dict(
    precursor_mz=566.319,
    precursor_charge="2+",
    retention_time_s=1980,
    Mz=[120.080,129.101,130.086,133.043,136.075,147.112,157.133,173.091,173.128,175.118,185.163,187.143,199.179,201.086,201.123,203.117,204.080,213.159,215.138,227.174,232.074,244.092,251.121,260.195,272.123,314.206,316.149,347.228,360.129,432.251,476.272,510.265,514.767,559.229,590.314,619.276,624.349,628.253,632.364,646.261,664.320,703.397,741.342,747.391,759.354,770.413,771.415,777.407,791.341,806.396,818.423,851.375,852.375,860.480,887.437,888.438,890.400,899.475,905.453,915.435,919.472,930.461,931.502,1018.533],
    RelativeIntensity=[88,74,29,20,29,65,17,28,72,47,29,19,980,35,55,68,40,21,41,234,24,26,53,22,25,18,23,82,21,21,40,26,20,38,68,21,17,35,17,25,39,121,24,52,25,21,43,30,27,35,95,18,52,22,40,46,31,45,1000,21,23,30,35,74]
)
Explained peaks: {"y1 +K": 147.112, "y2 +L": 260.195, "y3 +S": 347.228, "y4 +E": 476.272, "y5 +N": 590.314, "y6 +I": 703.397, "y7 +D": 818.423, "y8 +S": 905.453, "y9 +I": 1018.533, "b2 +LI": 227.174, "b3 +S": 314.206, "y1-H2O": 129.101, "y1-NH3": 130.086, "y8-H2O": 887.437, "a2": 199.179, "internal-IS-CO": 173.128, "internal-IS": 201.123, "internal-NE": 244.092, "internal-ISD": 316.149}
Interpretation: LISDINESLK
Probability correct: 0.90
Runners-up: none
PTMs: none
Molecular formula: C49H86N12O18
Theoretical neutral mass: 1130.6183 Da
Share of listed intensity explained: 68%
Cleavages seen: 9 of 9
Neutral mass: 1130.623 Da
Residues the ladder does not order: none

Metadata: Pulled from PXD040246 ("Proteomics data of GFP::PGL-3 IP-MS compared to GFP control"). Sample: Caenorhabditis elegans. Recorded for this sample: material: embryos; treatment: heat stress (26 °C); extract: GFP-Trap immunoprecipitation. The peptides result from digestion with trypsin. Which instrument and fragmentation? Orbitrap Exploris 480 and HCD.